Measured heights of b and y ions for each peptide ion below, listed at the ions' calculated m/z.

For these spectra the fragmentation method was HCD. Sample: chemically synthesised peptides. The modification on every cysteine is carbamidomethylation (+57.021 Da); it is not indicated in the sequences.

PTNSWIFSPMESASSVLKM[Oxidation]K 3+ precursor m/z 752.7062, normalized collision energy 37
#1 147.113/595 <y1>
#2 199.108/582 <b2>
#3 294.148/986 <y2>
#4 313.151/687 <b3>
#5 400.183/895 <b4>
#6 422.243/850 <y3>
#7 535.327/542 <y4>
#8 586.262/867 <b5>
#9 634.396/225 <y5>
#10 662.336/385 <y12^2+>
#11 699.346/999 <b6>
#12 705.852/208 <y13^2+>
#13 721.428/264 <y6>
#14 808.460/657 <y7>
#15 846.414/281 <b7>
#16 879.497/324 <y8>
#17 933.446/239 <b8>
#18 966.529/600 <y9>
#19 1095.571/399 <y10>
#20 1323.665/413 <y12>

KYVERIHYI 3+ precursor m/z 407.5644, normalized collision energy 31
#1 132.102/622 <y1>
#2 295.165/789 <y2>
#3 432.224/180 <y3>
#4 463.764/999 <b7^2+>
#5 465.264/310 <y7^2+>
#6 520.277/86 <b4>
#7 546.795/358 <y8^2+>
#8 676.378/146 <b5>
#9 701.409/160 <y5>
#10 830.452/616 <y6>
#11 926.521/126 <b7>
#12 929.520/310 <y7>

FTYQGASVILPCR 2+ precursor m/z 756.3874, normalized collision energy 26
#1 175.119/48 <y1>
#2 249.123/169 <b2>
#3 335.150/23 <y2>
#4 412.187/31 <b3>
#5 432.202/999 <y3>
#6 540.245/106 <b4>
#7 545.286/462 <y4>
#8 550.798/61 <y10^2+>
#9 597.267/38 <b5>
#10 632.329/146 <y11^2+>
#11 658.370/471 <y5>
#12 668.304/62 <b6>
#13 682.853/16 <y12^2+>
#14 755.336/32 <b7>
#15 757.439/215 <y6>
#16 844.471/469 <y7>
#17 854.404/41 <b8>
#18 915.508/187 <y8>
#19 967.488/48 <b9>
#20 972.530/755 <y9>
#21 1080.572/40 <b10>
#22 1100.588/233 <y10>
#23 1263.651/100 <y11>
#24 1364.699/7 <y12>

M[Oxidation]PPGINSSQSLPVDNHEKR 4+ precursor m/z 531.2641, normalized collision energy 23
#1 175.119/20 <y1>
#2 303.214/20 <y2>
#3 332.174/86 <y8^3+>
#4 369.868/21 <y9^3+>
#5 399.170/40 <b4>
#6 441.565/70 <y11^3+>
#7 470.576/20 <y12^3+>
#8 497.757/999 <y8^2+>
#9 499.587/26 <y13^3+>
#10 512.254/109 <b5>
#11 554.299/174 <y9^2+>
#12 597.815/644 <y10^2+>
#13 626.297/124 <b6>
#14 626.654/29 <y17^3+>
#15 661.844/337 <y11^2+>
#16 683.358/31 <y5>
#17 705.360/99 <y12^2+>
#18 713.329/110 <b7>
#19 748.876/35 <y13^2+>
#20 798.385/21 <y6>
#21 800.361/55 <b8>
#22 928.419/20 <b9>
#23 994.506/32 <y8>
#24 1015.451/44 <b10>